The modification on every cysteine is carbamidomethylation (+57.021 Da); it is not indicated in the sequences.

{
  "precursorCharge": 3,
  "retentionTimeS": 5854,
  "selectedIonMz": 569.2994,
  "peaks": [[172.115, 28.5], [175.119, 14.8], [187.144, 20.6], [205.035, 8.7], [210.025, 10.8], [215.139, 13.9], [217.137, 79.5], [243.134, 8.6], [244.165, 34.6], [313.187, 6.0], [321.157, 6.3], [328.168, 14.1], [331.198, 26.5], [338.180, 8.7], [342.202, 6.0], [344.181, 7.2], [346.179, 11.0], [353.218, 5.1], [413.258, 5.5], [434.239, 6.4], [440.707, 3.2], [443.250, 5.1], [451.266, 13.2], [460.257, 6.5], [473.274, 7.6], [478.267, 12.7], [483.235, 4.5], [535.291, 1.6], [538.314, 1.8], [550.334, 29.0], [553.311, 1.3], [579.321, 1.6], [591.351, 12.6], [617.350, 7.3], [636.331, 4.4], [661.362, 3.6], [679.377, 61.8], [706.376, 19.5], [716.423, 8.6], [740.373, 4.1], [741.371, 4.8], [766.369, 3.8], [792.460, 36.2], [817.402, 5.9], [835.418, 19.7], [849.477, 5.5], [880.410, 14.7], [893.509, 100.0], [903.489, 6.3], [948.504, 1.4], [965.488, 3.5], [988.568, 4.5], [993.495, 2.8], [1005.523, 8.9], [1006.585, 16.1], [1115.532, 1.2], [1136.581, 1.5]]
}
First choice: EKLQAMGLEDLFSPK
Conf.: almost certain
Also possible: none
Molecular formula: C76H124N18O24S | Precursor mass error: +0.4 ppm | Bonds covered: 8 of 14 | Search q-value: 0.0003 | Protein match: Antithrombin-III (antithrombin, Q9PTA8) | Position in protein: 353-367 | Organism: Salmo salar | Stretches of unproven order: E1-M6, P14-K15
Ions assigned: 244.165 is y2; 313.187 is y3-H2O; 331.198 is y3; 353.218 is b3-H2O; 460.257 is y4-H2O; 478.267 is y4; 591.351 is y5; 706.376 is y6; 740.373 is b7-H2O; 817.402 is y7-H2O; 835.418 is y7; 948.504 is y8; 1005.523 is y9; 1115.532 is b10

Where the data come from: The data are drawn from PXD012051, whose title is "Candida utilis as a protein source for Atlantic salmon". The biological source of the sample is Salmo salar. Sample conditions: material: blood plasma. Digested with trypsin. The measurements were made on Q Exactive.